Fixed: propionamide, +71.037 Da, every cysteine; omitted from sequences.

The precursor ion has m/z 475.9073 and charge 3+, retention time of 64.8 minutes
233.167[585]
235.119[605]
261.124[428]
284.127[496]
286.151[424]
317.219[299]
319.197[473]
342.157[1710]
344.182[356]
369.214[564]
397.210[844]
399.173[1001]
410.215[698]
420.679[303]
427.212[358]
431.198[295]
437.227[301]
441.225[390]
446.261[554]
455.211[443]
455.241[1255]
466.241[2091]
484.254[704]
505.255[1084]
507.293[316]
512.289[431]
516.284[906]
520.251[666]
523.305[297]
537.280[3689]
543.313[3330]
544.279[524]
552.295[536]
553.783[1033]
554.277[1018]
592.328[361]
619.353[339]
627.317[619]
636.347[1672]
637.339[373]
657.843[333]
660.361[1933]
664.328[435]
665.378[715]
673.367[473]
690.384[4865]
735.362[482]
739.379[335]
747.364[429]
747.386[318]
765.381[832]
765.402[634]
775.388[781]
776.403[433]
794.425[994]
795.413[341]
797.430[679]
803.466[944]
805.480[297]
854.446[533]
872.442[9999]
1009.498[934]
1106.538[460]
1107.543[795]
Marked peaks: {"505.26": "y7++", "553.78": "y8++", "554.28": "b5", "660.36": "y4", "775.39": "y5", "872.44": "y6", "1009.50": "y7"}
Candidate: VGYPHPDWIWR, 0.99
Mass error: +0.8 ppm | Share of listed intensity explained: 27% | Bonds covered: 5 of 10 | From protein: Neuroplastin (NPTN, Q9Y639) | Location: 262-272 | Protein's organism: Homo sapiens

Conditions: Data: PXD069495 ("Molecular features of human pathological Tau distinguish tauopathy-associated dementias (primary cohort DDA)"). The sample was obtained from Homo sapiens. Sample conditions: material: cerebral cortex; clinical group: chronic traumatic encephalopathy; extract: sarkosyl-insoluble fraction. Proteolysis: trypsin. Analysis was carried out on timsTOF Pro.